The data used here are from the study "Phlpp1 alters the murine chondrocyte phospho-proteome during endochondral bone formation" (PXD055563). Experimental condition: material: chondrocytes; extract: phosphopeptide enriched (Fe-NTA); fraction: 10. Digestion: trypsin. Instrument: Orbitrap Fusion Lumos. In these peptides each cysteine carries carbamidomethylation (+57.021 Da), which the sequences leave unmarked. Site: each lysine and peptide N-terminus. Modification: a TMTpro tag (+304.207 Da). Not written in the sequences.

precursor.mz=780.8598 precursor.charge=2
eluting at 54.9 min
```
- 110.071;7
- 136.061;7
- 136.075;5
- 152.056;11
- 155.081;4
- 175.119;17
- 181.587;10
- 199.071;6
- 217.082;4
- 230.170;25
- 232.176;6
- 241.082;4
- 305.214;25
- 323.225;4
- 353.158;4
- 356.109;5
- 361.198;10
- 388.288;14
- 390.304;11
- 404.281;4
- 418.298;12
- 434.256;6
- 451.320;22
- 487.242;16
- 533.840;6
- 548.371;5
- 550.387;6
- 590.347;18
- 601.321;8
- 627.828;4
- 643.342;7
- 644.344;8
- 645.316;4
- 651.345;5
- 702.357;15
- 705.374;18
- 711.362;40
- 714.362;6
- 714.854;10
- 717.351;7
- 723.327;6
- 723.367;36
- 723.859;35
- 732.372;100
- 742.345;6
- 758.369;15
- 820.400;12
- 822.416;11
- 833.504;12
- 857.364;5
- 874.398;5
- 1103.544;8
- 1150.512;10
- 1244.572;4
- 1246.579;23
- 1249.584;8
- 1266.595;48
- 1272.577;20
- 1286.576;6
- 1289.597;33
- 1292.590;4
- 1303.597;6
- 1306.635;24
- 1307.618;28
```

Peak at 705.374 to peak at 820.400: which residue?
The observed gap, 115.026, agrees with the residue mass of aspartate (D), 115.027.

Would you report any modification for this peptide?
Yes. On the peptide: phosphorylation on S8.

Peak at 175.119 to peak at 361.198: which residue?
Between the peaks lies a gap of 186.079, matching tryptophan (W), for which the residue mass is 186.079.

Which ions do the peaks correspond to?
175.12  y1
361.20  y2
418.30  b1
590.35  b3
705.37  b4
820.40  b5
487.24  y4-H3PO4
643.34  y5-H3PO4
758.37  y6-H3PO4
390.30  a1
305.21  cleaved tag

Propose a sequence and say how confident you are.
IGDDDRGS[+79.9663]WR 99%

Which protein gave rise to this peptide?
Eukaryotic translation initiation factor 3 subunit A (Eif3a, P23116), residues 1001 to 1010.

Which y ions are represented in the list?
y1 and y2.

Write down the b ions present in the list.
b1, b3, b4 and b5.

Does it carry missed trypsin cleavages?
Count: 1. Location: after R6.